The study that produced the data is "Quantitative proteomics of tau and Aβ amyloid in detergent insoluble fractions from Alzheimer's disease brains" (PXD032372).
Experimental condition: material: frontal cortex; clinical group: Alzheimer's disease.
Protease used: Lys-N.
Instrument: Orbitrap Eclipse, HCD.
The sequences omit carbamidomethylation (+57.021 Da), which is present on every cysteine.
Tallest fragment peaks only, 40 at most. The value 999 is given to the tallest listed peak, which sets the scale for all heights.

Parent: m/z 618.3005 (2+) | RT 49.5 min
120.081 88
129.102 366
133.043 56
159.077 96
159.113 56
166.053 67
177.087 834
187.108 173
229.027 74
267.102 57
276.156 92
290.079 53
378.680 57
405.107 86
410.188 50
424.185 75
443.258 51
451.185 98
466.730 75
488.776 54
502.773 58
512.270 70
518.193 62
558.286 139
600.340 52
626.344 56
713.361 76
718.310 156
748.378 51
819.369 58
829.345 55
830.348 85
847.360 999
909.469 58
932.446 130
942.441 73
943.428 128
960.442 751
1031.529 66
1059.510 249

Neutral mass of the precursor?
In daltons, 1234.586, from (m/z − 1.00728) × 2.

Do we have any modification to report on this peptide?
No, nothing to report.

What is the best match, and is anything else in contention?
KNSLDCEIVSA (confidence 0.99)

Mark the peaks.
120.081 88 unassigned
129.102 366 unassigned
133.043 56 Imm-C(cam)
159.077 96 y2-H2O
159.113 56 int VS-CO
166.053 67 unassigned
177.087 834 y2
187.108 173 int VS
229.027 74 unassigned
267.102 57 unassigned
276.156 92 y3
290.079 53 int CE
378.680 57 unassigned
405.107 86 int DCE
410.188 50 unassigned
424.185 75 b7²⁺
443.258 51 b4
451.185 98 unassigned
466.730 75 unassigned
488.776 54 unassigned
502.773 58 unassigned
512.270 70 unassigned
518.193 62 int LDCE
558.286 139 b5
600.340 52 unassigned
626.344 56 unassigned
713.361 76 unassigned
718.310 156 b6
748.378 51 unassigned
819.369 58 a7
829.345 55 b7-H2O
830.348 85 unassigned
847.360 999 b7
909.469 58 unassigned
932.446 130 a8
942.441 73 b8-H2O
943.428 128 unassigned
960.442 751 b8
1031.529 66 unassigned
1059.510 249 b9

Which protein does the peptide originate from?
Adenylyl cyclase-associated protein 1 (CAP1, Q01518), residues 422 to 432.

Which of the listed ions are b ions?
b4, b5, b6, b7, b8 and b9.

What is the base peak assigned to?
m/z: 847.360 | Ion: b7 | Description: the first 7 residues (KNSLDCE), charge 1+

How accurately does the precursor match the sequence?
Computed m/z 618.3005, giving +0.1 ppm error.